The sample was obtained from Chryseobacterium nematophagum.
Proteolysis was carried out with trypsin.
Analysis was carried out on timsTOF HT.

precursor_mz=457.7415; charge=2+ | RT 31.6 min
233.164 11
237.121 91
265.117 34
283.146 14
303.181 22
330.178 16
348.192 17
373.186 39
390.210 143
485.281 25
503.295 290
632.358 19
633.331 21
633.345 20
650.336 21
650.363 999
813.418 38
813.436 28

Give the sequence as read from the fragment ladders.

The precursor sits at m/z 457.7415 with charge 2+, so the neutral mass is 913.468 Da.

In the y series, reading runs from the C-terminus and begins at water plus a proton (19.018):
y(n) 303.181: +284.163 = maybe Q + R; order not shown
y(n) 390.210: +87.029 = S
y(n) 503.295: +113.085 = L/I
y(n) 650.363: +147.068 = F
y(n) 813.418: +163.055 = Y
Step from the last y ion to MH+: 101.06 = T

So far the sequence reads TYFLS<284.163>, with masses in place of the unread parts. L is written for L/I.

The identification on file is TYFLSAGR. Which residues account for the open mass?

284.163 Da is AGR, whose residues add up to 284.160.
Whole peptide: calculated 913.466 Da, measured 913.468.

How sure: 99%
Fragment matches: y6 (650.363) | y5 (503.295) | y4 (390.210) | a2 (237.121) | y4-NH3 (373.186) | y7 (813.418) | b2 (265.117) | y5-H2O (485.281) | y3 (303.181) | y6-NH3 (633.331) | y6-H2O (632.358) | int FLS (348.192)